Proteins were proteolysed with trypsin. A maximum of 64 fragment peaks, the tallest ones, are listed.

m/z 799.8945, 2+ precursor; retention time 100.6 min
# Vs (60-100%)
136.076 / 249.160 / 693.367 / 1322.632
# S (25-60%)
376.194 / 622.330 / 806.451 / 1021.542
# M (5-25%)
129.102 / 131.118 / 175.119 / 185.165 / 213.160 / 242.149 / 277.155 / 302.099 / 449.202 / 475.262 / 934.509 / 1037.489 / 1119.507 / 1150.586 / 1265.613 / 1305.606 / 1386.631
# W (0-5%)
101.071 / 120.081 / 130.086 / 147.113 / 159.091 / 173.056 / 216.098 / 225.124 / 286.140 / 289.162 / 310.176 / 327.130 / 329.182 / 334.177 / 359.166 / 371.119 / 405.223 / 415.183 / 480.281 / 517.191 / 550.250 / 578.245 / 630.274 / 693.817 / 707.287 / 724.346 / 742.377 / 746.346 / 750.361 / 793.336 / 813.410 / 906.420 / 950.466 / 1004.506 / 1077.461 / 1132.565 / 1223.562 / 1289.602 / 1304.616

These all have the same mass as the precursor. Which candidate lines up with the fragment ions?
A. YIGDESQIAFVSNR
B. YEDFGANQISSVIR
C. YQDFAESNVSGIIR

Option A, YIGDESQIAFVSNR. Matching the b and y ions to the spectrum gives 18 for A, 1 for B and 1 for C.

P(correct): 0.99
Fragment annotation: 101.071 = imm(Q); 120.081 = imm(F); 136.076 = imm(Y); 173.056 = int. GD; 175.119 = y1; 216.098 = int. SQ; 242.149 = int. QI; 249.160 = a2; 277.155 = b2; 286.140 = int. IGD; 289.162 = y2; 302.099 = int. GDE; 329.182 = int. SQI; 334.177 = b3; 359.166 = y3-NH3; 376.194 = y3; 415.183 = int. IGDE; 449.202 = b4; 475.262 = y4; 550.250 = a5; 578.245 = b5; 622.330 = y5; 693.367 = y6; 793.336 = b7; 806.451 = y7; 906.420 = b8; 934.509 = y8; 1004.506 = y9-NH3; 1021.542 = y9; 1132.565 = y10-H2O; 1150.586 = y10; 1265.613 = y11; 1304.616 = y12-H2O; 1305.606 = y12-NH3; 1322.632 = y12